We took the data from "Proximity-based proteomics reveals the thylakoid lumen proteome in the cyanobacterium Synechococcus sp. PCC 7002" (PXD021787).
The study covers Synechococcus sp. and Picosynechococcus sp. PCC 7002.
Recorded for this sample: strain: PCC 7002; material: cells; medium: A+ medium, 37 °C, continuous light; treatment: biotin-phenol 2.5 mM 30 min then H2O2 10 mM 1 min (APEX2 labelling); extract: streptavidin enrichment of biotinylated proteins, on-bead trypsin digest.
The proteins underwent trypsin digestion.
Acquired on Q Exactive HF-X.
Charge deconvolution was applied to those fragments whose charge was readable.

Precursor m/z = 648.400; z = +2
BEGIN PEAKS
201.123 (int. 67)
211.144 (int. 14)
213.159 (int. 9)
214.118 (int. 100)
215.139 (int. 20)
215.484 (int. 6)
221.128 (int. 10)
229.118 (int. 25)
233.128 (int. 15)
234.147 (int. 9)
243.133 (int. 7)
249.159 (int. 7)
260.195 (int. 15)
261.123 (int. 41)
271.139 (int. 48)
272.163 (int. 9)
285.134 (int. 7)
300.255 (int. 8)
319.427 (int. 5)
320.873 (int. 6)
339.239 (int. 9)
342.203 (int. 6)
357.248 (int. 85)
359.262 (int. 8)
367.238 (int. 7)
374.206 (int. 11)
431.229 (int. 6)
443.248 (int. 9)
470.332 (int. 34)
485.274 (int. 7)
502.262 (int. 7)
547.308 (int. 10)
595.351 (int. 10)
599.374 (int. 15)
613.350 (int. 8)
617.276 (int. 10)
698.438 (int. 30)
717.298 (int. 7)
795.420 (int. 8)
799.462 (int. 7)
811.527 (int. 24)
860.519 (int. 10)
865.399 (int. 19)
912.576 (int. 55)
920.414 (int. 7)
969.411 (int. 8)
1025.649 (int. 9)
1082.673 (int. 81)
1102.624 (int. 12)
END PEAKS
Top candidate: NVGLTIVELPLK, probability 99%
Calculated mass: 1294.7860 Da
Share of listed intensity explained: 71%
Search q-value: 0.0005
Protein match: Aspartyl/glutamyl-tRNA(Asn/Gln) amidotransferase subunit B (gatB, B1XKN8)
Observed mass: 1294.785 Da
Labelled peaks:
BEGIN PEAKS
201.123 (int. 67) internal VE-28
211.144 (int. 14) internal LP
213.159 (int. 9) internal IV
214.118 (int. 100) b2
215.139 (int. 20) internal LT
215.484 (int. 6) n/a
221.128 (int. 10) n/a
229.118 (int. 25) internal VE
233.128 (int. 15) n/a
234.147 (int. 9) n/a
243.133 (int. 7) internal EL
249.159 (int. 7) n/a
260.195 (int. 15) y2
261.123 (int. 41) n/a
271.139 (int. 48) b3
272.163 (int. 9) n/a
285.134 (int. 7) n/a
300.255 (int. 8) n/a
319.427 (int. 5) n/a
320.873 (int. 6) n/a
339.239 (int. 9) y3-18
342.203 (int. 6) internal IVE
357.248 (int. 85) y3
359.262 (int. 8) n/a
367.238 (int. 7) n/a
374.206 (int. 11) n/a
431.229 (int. 6) n/a
443.248 (int. 9) internal TIVE
470.332 (int. 34) y4
485.274 (int. 7) b5
502.262 (int. 7) n/a
547.308 (int. 10) n/a
595.351 (int. 10) n/a
599.374 (int. 15) y5
613.350 (int. 8) n/a
617.276 (int. 10) n/a
698.438 (int. 30) y6
717.298 (int. 7) n/a
795.420 (int. 8) n/a
799.462 (int. 7) n/a
811.527 (int. 24) y7
860.519 (int. 10) n/a
865.399 (int. 19) n/a
912.576 (int. 55) y8
920.414 (int. 7) n/a
969.411 (int. 8) n/a
1025.649 (int. 9) y9
1082.673 (int. 81) y10
1102.624 (int. 12) n/a
END PEAKS